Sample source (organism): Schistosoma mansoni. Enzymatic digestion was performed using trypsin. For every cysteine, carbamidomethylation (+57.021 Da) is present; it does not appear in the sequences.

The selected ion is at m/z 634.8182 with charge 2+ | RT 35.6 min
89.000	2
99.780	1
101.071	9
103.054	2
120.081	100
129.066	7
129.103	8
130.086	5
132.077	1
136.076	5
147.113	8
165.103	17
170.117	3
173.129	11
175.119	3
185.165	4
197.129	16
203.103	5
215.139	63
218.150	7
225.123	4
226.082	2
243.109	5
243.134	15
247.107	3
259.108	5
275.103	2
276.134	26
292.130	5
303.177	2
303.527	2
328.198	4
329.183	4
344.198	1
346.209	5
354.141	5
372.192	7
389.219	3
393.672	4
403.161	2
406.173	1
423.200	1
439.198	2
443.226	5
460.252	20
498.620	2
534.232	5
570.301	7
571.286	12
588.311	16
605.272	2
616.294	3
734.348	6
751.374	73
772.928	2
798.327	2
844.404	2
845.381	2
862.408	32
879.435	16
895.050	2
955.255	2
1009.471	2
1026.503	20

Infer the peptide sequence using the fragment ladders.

The precursor ion (m/z 634.8182, charge 2+) has a neutral mass of 1267.622 Da.

Stepping through the y ions from the C-terminus, beginning from water plus a proton (19.018):
y1 147.113: +128.095 = K
y2 218.150: +71.037 = A
y3 346.209: +128.059 = Q
y4 460.252: +114.043 = N
y5 588.311: +128.059 = Q
y6 751.374: +163.063 = Y
y7 879.435: +128.061 = Q
y8 1026.503: +147.068 = F
From the final y ion to the whole peptide (MH+): 242.13 = possibly E + L/I, or K + N (order not shown)

Reading, N- to C-terminus: <242.13>FQYQNQAK (unresolved stretches are given as masses).

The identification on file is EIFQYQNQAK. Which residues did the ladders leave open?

The gap of 242.13 is EI, calculated 242.127.
The peptide's calculated mass is 1267.620 Da.

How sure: secure, 99%
Identified fragments:
mz,ion
101.071,imm(Q)
120.081,imm(F)
129.103,y(1)-H2O
130.086,y(1)-NH3
136.076,imm(Y)
147.113,y(1)
215.139,a(2)
218.150,y(2)
225.123,b(2)-H2O
243.109,internal QN
243.134,b(2)
276.134,internal FQ
292.130,internal QY
328.198,y(3)-H2O
329.183,y(3)-NH3
346.209,y(3)
372.192,b(3)-H2O
389.219,internal IFQ
406.173,internal YQN
439.198,internal FQY
443.226,y(4)-NH3
460.252,y(4)
534.232,internal QYQN
570.301,y(9)^2
571.286,y(5)-NH3
588.311,y(5)
734.348,y(6)-NH3
751.374,y(6)
862.408,y(7)-NH3
879.435,y(7)
1009.471,y(8)-NH3
1026.503,y(8)